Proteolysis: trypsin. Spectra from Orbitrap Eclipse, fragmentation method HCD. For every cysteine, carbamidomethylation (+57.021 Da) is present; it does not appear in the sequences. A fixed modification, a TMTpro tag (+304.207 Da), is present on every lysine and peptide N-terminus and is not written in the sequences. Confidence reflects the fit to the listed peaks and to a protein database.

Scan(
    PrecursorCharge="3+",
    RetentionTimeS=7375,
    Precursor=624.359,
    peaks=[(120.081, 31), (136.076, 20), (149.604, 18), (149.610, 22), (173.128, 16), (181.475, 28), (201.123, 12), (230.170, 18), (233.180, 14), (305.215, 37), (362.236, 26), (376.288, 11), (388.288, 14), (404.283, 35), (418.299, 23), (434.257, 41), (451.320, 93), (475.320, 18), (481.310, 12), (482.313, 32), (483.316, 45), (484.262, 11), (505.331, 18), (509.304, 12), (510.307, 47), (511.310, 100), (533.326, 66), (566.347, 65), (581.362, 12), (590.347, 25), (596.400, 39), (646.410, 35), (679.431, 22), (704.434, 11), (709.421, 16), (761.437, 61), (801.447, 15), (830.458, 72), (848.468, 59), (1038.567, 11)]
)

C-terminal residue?
K (lysine).

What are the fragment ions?
y1	451.320
y2	566.347
y3	679.431
b1	434.257
b2	533.326
b3	646.410
b4	761.437
b5	848.468
b5-H2O	830.458
a2	505.331
int. SL-CO	173.128
int. SL	201.123
whole tag	305.215

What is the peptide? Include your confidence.
EVLDSLGSSLDK, 99%

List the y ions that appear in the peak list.
y1, y2 and y3.